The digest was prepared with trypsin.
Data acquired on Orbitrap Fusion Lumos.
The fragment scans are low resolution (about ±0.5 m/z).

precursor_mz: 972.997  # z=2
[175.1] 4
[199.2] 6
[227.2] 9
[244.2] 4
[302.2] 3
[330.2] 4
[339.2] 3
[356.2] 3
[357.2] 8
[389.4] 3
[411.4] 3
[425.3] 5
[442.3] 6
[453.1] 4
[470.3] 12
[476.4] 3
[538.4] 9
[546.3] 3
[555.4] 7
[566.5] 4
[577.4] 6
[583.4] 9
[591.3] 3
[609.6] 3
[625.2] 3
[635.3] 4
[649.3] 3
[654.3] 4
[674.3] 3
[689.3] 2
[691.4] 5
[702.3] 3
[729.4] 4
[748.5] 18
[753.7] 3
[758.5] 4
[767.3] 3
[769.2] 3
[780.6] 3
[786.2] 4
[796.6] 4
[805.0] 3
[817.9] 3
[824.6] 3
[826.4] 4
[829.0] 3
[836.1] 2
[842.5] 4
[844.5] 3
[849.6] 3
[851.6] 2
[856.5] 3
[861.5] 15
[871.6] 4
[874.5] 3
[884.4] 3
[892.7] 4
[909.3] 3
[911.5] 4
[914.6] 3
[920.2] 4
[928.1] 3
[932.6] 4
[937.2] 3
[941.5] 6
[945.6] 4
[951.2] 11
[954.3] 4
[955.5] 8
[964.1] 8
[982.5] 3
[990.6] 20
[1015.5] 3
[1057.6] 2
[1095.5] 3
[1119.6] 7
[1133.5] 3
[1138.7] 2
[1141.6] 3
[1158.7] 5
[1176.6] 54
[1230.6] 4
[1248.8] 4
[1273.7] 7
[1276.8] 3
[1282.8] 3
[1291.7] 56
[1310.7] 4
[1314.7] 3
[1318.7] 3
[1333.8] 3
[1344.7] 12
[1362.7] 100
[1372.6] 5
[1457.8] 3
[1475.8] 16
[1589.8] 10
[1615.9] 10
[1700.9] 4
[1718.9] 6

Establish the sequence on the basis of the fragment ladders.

The precursor appears at m/z 972.997 with charge 2+; its neutral mass is 1943.979 Da.

Reading from the C-terminal end, the y series starts at water plus a proton (19.018):
y1 175.1: +156.1 = R
y3 389.4: +214.3 = a gap (could be D + V, or L/I + T, in either order)
y4 476.4: +87.0 = S
y5 577.4: +101.0 = T
y6 691.4: +114.0 = N
y7 748.5: +57.1 = G
y8 861.5: +113.0 = L/I
y9 990.6: +129.1 = E
y10 1119.6: +129.0 = E
y11 1176.6: +57.0 = G
y12 1291.7: +115.1 = D
y13 1362.7: +71.0 = A
y14 1475.8: +113.1 = L/I
y15 1589.8: +114.0 = N
y16 1718.9: +129.1 = E
Interval from the last y ion to the full peptide (MH+): 226.1 = a gap (could be E + P, or L/I + L/I, in either order)

Reading from the N-terminal end, the b series starts at a proton (1.007):
b2 227.2: +226.2 = a gap (could be E + P, or L/I + L/I, in either order)
b3 356.2: +129.0 = E
b4 470.3: +114.1 = N
b5 583.4: +113.1 = L/I
b6 654.3: +70.9 = A
b8 826.4: +172.1 = a gap (could be A + T, or D + G, in either order)
b9 955.5: +129.1 = E

That gives [gap 226.2]ENLADGEELGNTS[gap 214.3]R; these steps do not settle the rest. Leu and Ile weigh the same, so both are written L.

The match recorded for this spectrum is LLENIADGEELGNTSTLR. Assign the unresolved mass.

226.2 = LL (calculated 226.168)
214.3 = TL (calculated 214.132)
Peptide mass: 1943.980 Da (calculated).

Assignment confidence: almost certain
Assignments: y1 (175.1) | a2 (199.2) | b2 (227.2) | b3 (356.2) | y3 (389.4) | a4 (442.3) | b4 (470.3) | y4 (476.4) | a5 (555.4) | b5-NH3 (566.5) | y5 (577.4) | b5 (583.4) | b6 (654.3) | y6 (691.4) | y7 (748.5) | b8 (826.4) | y8-NH3 (844.5) | y8 (861.5) | b9 (955.5) | precursor-H2O++ (964.1) | y9 (990.6) | y10 (1119.6) | y11-H2O (1158.7) | y11 (1176.6) | y12-H2O (1273.7) | y12 (1291.7) | y13-H2O (1344.7) | y13 (1362.7) | y14-H2O (1457.8) | y14 (1475.8) | y15 (1589.8) | y16-H2O (1700.9) | y16 (1718.9)